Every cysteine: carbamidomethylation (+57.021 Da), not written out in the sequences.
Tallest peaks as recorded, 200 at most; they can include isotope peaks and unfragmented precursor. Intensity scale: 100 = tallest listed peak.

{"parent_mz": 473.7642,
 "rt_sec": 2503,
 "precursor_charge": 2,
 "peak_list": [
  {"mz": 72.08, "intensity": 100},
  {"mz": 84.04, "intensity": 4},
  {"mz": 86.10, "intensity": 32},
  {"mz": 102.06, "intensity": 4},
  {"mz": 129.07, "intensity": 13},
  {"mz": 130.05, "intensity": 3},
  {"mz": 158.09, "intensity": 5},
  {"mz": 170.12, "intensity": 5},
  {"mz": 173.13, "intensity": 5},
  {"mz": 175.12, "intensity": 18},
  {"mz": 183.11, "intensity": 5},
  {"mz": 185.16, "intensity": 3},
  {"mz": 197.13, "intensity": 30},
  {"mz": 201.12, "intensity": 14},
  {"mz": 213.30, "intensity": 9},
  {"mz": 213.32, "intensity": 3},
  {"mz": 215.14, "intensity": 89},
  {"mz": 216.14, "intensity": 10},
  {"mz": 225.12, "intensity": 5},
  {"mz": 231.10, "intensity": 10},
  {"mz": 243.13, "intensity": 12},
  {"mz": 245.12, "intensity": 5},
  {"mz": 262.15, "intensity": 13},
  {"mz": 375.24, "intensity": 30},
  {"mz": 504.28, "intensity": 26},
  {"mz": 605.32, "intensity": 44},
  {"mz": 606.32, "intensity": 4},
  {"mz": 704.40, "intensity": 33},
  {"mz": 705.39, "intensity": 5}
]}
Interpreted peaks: 175.12 y(1), 262.15 y(2), 375.24 y(3), 504.28 y(4), 605.32 y(5), 704.40 y(6), 243.13 b(2), 158.09 y(1)-NH3, 245.12 y(2)-NH3, 225.12 b(2)-H2O, 102.06 a(1), 215.14 a(2), 173.13 internal VT-CO, 183.11 internal VT-H2O, 201.12 internal VT, 231.10 internal TE, 72.08 imm(V), 84.04 imm(E-H2O), 86.10 imm(L/I), 216.14 a(2) iso1, 606.32 y(5) iso1, 705.39 y(6) iso1
Putative peptide: EIVTEISR [99%]
Elemental formula: C40H71N11O15 | Precursor error: +0.8 ppm | Share of listed intensity explained: 88% | Measured neutral mass: 945.514 Da | Stretches of unproven order: E1-I2

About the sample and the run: The specimen is from Microbacterium sp. LEw-1055. Recorded for this sample: strain: Viu22. Protease: trypsin. The peptides were measured on Q Exactive HF.